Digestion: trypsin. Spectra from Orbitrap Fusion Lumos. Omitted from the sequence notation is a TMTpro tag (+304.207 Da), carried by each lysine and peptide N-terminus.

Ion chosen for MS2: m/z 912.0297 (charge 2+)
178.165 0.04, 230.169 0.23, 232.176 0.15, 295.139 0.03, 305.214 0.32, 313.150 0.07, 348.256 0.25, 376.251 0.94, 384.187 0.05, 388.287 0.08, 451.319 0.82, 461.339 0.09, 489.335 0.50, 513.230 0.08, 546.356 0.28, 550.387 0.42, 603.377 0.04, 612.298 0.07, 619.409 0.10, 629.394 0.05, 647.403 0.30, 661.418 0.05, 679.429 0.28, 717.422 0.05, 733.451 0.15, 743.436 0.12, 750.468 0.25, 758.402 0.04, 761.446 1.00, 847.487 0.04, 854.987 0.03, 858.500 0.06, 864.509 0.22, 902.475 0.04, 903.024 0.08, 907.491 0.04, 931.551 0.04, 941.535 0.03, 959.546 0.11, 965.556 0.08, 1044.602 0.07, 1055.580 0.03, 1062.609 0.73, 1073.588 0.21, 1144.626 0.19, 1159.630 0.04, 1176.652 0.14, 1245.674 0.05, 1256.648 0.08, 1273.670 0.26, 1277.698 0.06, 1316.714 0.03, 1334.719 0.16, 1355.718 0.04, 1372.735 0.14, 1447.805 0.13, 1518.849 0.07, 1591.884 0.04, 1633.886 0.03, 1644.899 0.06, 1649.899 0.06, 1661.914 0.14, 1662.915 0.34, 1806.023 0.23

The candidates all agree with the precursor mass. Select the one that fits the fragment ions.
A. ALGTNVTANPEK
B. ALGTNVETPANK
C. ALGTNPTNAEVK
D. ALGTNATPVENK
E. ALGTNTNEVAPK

The answer is C. Number of matched b and y ions: 12 for A, 13 for B, 22 for C, 12 for D and 13 for E.

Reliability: 99%
Peak labels:
m/z 451.319: y1
m/z 550.387: y2
m/z 679.429: y3
m/z 750.468: y4
m/z 864.509: y5
m/z 965.556: y6
m/z 1062.609: y7
m/z 1176.652: y8
m/z 1277.698: y9
m/z 1334.719: y10
m/z 1447.805: y11
m/z 376.251: b1
m/z 489.335: b2
m/z 546.356: b3
m/z 647.403: b4
m/z 761.446: b5
m/z 858.500: b6
m/z 959.546: b7
m/z 1073.588: b8
m/z 1144.626: b9
m/z 1273.670: b10
m/z 1372.735: b11
m/z 661.418: y3-18
m/z 847.487: y5-17
m/z 1044.602: y7-18
m/z 1159.630: y8-17
m/z 1316.714: y10-18
m/z 629.394: b4-18
m/z 743.436: b5-18
m/z 941.535: b7-18
m/z 1055.580: b8-18
m/z 1256.648: b10-17
m/z 1355.718: b11-17
m/z 348.256: a1
m/z 461.339: a2
m/z 619.409: a4
m/z 733.451: a5
m/z 931.551: a7
m/z 1245.674: a10
m/z 903.024: precursor-18^2
m/z 295.139: internal TNP-18
m/z 313.150: internal TNP
m/z 384.187: internal PTNA
m/z 513.230: internal PTNAE
m/z 612.298: internal PTNAEV
m/z 305.214: tag ion